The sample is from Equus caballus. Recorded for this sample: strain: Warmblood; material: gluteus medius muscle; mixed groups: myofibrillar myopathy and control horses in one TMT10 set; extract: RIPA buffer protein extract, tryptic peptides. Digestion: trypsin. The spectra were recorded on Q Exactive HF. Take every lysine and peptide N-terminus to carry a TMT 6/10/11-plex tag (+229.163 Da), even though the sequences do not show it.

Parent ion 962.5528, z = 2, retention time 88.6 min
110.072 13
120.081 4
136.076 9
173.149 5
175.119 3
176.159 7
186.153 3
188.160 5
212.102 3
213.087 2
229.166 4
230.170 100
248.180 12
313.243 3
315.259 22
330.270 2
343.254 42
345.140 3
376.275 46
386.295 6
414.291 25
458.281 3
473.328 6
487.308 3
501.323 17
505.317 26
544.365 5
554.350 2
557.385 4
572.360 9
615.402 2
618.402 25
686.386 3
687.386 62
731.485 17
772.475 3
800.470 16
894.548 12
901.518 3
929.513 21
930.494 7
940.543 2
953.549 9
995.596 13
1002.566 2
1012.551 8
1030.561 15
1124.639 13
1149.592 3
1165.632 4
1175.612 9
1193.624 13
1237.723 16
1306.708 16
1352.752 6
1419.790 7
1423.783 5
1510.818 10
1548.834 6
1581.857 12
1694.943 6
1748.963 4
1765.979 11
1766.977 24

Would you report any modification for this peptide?
No, none.

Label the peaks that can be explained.
y1 +K 376.275
y2 +E 505.317
y3 +L 618.402
y4 +L 731.485
y5 +Y 894.548
y6 +T 995.596
y7 +E 1124.639
y8 +I 1237.723
y9 +D 1352.752
y10 +A 1423.783
y11 +S 1510.818
y12 +A 1581.857
b1 +L 343.254
b2 +A 414.291
b3 +S 501.323
b4 +A 572.360
b5 +D 687.386
b6 +I 800.470
b7 +E 929.513
b8 +T 1030.561
b9 +Y 1193.624
b10 +L 1306.708
b11 +L 1419.790
b12 +E 1548.834
y2-H2O 487.308
b4-H2O 554.350
b8-H2O 1012.551
b9-H2O 1175.612
a1 315.259
a2 386.295
a3 473.328
a4 544.365
a6 772.475
a7 901.518
a8 1002.566
a9 1165.632
parent-H2O²⁺ 953.549
ASAD internal 345.140
imm(Y) 136.076
whole tag 230.170

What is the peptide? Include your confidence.
LASADIETYLLEK
P(correct): 99%
Also possible: nothing close

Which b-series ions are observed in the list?
b1, b2, b3, b4, b5, b6, b7, b8, b9, b10, b11 and b12.

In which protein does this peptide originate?
Myosin-2 (MYH2, Q8MJV1), residues 259 to 271 (other genes whose proteins hold it: 4).